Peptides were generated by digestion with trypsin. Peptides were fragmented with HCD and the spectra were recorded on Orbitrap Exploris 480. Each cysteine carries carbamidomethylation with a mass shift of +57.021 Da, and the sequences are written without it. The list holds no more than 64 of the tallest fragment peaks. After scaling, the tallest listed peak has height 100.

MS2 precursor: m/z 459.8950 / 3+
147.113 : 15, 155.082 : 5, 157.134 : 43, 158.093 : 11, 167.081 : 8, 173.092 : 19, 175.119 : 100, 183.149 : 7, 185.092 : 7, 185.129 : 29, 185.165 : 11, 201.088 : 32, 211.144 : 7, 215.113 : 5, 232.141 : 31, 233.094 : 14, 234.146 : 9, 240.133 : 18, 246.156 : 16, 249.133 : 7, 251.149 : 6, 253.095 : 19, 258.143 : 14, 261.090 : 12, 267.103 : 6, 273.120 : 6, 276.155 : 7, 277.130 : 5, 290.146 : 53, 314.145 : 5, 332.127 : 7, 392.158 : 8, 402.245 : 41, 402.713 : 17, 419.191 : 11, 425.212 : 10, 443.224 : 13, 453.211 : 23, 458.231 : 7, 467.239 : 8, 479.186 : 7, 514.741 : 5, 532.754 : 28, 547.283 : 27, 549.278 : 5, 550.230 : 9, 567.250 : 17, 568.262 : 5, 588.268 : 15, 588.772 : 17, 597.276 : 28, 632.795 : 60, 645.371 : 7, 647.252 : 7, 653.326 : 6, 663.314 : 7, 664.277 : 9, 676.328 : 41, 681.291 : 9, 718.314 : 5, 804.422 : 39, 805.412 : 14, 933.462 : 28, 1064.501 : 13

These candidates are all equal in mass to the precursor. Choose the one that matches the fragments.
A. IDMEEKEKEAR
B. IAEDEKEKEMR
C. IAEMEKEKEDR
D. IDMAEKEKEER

IAEMEKEKEDR (C).

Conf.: very high
Peak assignments: a2 157.134, y1-NH3 158.093, AE-CO internal 173.092, y1 175.119, b2 185.129, AE internal 201.088, EM-CO internal 233.094, EK-H2O internal 240.133, EK internal 258.143, EM internal 261.090, y2-NH3 273.120, y2 290.146, AEM internal 332.127, y6++ 402.713, y3 419.191, y7-H2O++ 458.231, y7++ 467.239, y8++ 532.754, y4 547.283, y9-H2O++ 588.268, y9-H2O++ 13C 588.772, y9++ 597.276, y10++ 632.795, y5 676.328, y6 804.422, y7 933.462, y8 1064.501